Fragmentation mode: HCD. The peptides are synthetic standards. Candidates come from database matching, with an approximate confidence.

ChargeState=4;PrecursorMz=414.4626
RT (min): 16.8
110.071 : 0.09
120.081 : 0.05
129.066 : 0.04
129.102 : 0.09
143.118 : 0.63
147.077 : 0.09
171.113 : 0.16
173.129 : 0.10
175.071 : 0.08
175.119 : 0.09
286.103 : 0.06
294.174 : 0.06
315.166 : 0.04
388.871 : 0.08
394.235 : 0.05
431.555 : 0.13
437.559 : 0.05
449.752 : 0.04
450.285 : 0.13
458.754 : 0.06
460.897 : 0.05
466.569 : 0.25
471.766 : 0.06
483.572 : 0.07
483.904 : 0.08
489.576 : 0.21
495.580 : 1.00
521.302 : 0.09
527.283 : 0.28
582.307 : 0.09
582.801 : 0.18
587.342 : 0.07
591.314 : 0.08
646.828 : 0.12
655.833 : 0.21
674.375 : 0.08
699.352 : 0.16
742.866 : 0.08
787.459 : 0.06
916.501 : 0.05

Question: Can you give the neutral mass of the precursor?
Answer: Using (m/z − 1.00728) × 4, the mass is 1653.821 Da.

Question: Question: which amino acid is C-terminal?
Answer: R, that is, arginine.

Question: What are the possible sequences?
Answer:
#1 AVSSEQHELSHFKR	0.99

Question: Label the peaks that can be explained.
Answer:
110.071 → immonium H
120.081 → immonium F
143.118 → a2
147.077 → internal-SS-28
171.113 → b2
175.071 → internal-SS
175.119 → y1
294.174 → y4^2+
394.235 → y6^2+
437.559 → y10^3+
449.752 → y7-18^2+
450.285 → y3
458.754 → y7^2+
466.569 → y11^3+
495.580 → y12^3+
527.283 → y8^2+
582.307 → y9-18^2+
582.801 → y9-17^2+
587.342 → y4
591.314 → y9^2+
646.828 → y10-18^2+
655.833 → y10^2+
674.375 → y5
699.352 → y11^2+
742.866 → y12^2+
787.459 → y6
916.501 → y7

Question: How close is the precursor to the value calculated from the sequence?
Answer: That is an error of -0.6 ppm, since the calculated m/z is 414.4629.

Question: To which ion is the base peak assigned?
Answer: For m/z 495.580, the assignment is y12^3+: the last 12 residues (SSEQHELSHFKR), charge 3+.